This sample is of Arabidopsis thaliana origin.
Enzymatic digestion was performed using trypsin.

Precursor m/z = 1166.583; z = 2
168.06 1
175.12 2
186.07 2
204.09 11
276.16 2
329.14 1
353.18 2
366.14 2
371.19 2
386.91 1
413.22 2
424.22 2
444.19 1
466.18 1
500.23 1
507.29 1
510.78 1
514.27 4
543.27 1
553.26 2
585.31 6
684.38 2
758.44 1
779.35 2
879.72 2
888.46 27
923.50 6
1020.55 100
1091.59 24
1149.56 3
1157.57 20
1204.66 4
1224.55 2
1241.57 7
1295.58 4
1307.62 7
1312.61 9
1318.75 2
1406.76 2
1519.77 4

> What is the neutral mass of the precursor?
Using (m/z − 1.00728) × 2, the mass is 2331.151 Da.

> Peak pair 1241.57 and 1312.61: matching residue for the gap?
The two peaks differ by 71.04; this matches alanine (A), residue mass 71.04.

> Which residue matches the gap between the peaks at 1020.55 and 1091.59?
The observed gap, 71.04, agrees with the residue mass of alanine (A), 71.04.

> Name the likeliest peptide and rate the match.
ELQAEQNNSNLAPPAAVATHTR
Match confidence: 99%
Other candidates: none

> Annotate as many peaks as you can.
175.12	y1
276.16	y2
413.22	y3
514.27	y4
585.31	y5
684.38	y6
923.50	y9
1020.55	y10
1091.59	y11
1204.66	y12
1519.77	y15
371.19	b3
1241.57	b11
1312.61	b12
353.18	b3-H2O
424.22	b4-H2O
553.26	b5-H2O
1224.55	b11-NH3
1295.58	b12-NH3
1157.57	precursor-H2O 2+
329.14	internal-QAE
507.29	internal-PPAAVA